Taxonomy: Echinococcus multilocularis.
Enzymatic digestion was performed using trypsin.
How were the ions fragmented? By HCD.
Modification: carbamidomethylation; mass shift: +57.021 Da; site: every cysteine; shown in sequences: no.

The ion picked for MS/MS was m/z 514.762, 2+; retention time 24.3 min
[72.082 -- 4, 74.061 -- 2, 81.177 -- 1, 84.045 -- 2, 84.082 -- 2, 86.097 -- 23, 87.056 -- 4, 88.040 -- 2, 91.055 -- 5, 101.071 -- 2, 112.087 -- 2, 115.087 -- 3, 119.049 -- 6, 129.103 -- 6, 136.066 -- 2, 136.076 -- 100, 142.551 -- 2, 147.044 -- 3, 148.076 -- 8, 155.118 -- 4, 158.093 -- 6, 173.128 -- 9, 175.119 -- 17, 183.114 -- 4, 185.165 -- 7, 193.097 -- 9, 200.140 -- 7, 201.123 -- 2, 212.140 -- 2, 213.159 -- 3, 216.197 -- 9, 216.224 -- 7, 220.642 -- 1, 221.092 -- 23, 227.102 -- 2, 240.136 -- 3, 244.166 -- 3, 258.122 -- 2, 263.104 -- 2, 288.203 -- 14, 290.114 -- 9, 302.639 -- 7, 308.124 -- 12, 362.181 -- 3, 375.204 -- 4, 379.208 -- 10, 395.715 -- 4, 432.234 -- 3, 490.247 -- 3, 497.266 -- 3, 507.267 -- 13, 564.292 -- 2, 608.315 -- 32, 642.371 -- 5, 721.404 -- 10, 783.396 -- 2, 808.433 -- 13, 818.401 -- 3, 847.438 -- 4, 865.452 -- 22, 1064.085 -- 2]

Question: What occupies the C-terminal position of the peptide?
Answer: R (arginine).

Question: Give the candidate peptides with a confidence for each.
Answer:
* YGSLTQGFR, probability 0.99

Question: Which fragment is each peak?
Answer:
* 74.06 = immonium T
* 84.05 = immonium Q-NH3
* 86.10 = immonium L/I
* 101.07 = immonium Q
* 112.09 = immonium R-NH3
* 136.08 = immonium Y
* 158.09 = y_1-NH3
* 173.13 = internal SL-CO
* 175.12 = y_1
* 183.11 = internal SL-H2O
* 193.10 = a_2
* 201.12 = internal SL
* 221.09 = b_2
* 290.11 = b_3-H2O
* 308.12 = b_3
* 362.18 = y_3-NH3
* 379.21 = y_3
* 395.72 = y_7-H2O²⁺
* 507.27 = y_4
* 608.32 = y_5
* 721.40 = y_6
* 808.43 = y_7
* 847.44 = y_8-H2O
* 865.45 = y_8

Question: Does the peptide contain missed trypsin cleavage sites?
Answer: None.